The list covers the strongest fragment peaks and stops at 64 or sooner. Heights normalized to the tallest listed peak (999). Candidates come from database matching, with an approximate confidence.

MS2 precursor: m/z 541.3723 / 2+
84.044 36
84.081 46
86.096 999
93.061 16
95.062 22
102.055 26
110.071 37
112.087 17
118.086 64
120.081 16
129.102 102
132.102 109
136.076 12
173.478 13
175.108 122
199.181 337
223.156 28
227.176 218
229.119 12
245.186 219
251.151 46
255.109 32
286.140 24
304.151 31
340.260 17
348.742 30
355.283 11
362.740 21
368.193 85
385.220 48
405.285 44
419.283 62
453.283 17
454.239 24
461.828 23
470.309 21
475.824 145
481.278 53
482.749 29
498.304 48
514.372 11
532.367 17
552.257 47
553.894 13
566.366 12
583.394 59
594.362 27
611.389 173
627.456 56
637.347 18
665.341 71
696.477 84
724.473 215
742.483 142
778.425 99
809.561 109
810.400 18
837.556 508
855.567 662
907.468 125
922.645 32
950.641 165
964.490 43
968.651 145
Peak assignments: 132.10 y1; 245.19 y2; 514.37 y4; 627.46 y5; 742.48 y6; 855.57 y7; 968.65 y8; 227.18 b2; 340.26 b3; 837.56 b7; 419.28 b7++; 950.64 b8; 475.82 b8++; 724.47 y6-H2O; 362.74 y6-H2O++; 199.18 a2; 809.56 a7; 922.65 a8; 532.37 precursor-H2O++; 229.12 internal ID; 498.30 internal DLIR; 86.10 immonium L/I; 112.09 immonium R-NH3
Rank 1: LLIDLIRLL
Confidence: fair, 80%
Could also be: LLIDLRILL (speculative, 15%)
Precursor neutral mass: 1080.730 Da

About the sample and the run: Biological source: Homo sapiens. The sample: run type: fraction series; strain: SK-N-MC expressing HLA-A*02:01; material: cells; health: Ewing sarcoma; treatment: interferon gamma; dose: 100 IU/mL; time: 24 h; extract: HLA class I peptides (bb7.2 immunoprecipitation); fraction: 3. Note that the peptides were measured with no protease digestion. Fragmentation: HCD; instrument: Orbitrap Fusion.